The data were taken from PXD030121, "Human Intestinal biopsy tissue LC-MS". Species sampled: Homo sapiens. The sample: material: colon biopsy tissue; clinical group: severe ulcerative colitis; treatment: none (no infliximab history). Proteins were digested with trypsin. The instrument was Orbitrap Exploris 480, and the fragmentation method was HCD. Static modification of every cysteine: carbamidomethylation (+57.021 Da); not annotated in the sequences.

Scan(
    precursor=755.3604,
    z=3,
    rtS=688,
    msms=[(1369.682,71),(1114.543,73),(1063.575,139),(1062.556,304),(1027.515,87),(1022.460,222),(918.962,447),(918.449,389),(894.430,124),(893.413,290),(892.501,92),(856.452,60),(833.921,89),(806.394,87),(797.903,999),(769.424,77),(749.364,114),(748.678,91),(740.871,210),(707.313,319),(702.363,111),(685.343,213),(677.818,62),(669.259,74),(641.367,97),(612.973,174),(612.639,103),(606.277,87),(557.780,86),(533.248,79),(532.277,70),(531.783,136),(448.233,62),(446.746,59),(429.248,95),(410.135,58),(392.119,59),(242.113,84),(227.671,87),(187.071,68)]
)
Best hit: GENGSPGAPGAP(+15.99)GHP(+15.99)GPP(+15.99)GPVGPAGK, probability 0.25; alternatively GENGSPGAPGAP(+15.99)GHP(+15.99)GPPGP(+15.99)VGPAGK, probability 0.10; alternatively other, probability 0.65
Precursor neutral mass: 2263.059 Da
Peak identities under the best match: 429.248 (y5); 892.501 (y10); 446.746 (y10^2); 1062.556 (y12); 531.783 (y12^2); 1369.682 (y15); 685.343 (y15^2); 749.364 (y17^2); 797.903 (y18^2); 187.071 (b2); 740.871 (y17-NH3^2); 1022.460 (b24-NH3^2); 242.113 (internal GSP); 533.248 (internal PGAP(+15.99)GH)